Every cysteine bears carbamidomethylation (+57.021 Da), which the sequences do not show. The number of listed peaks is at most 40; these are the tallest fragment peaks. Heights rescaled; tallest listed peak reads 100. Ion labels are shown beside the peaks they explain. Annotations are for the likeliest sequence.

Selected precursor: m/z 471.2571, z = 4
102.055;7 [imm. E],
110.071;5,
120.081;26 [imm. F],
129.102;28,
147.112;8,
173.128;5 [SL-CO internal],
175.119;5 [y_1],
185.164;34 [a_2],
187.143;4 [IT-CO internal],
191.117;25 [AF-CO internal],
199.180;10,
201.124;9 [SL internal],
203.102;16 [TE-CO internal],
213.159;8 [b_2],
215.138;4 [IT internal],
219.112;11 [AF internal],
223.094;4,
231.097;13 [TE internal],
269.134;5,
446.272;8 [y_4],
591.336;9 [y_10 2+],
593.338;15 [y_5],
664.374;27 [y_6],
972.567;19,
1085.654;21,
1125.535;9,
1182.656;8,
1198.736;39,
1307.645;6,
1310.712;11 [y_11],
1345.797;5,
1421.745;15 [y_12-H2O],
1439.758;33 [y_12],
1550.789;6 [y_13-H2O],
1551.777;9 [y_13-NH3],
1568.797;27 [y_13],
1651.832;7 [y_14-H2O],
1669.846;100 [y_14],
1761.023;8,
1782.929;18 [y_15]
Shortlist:
  VITEEEKNFKAFASLR [99%]
Modified residues: none | Monoisotopic mass: 1880.9996 Da | Cleavages seen: 10 of 15

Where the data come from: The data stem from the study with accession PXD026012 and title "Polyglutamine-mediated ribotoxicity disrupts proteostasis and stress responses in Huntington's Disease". Species listed for the study: Homo sapiens and Mus musculus. Conditions of this sample: method: HCD, Orbitrap MS/MS peak list (MaxQuant). Enzymatic digestion was performed using trypsin. Charge deconvolution was applied to those fragments whose charge was readable.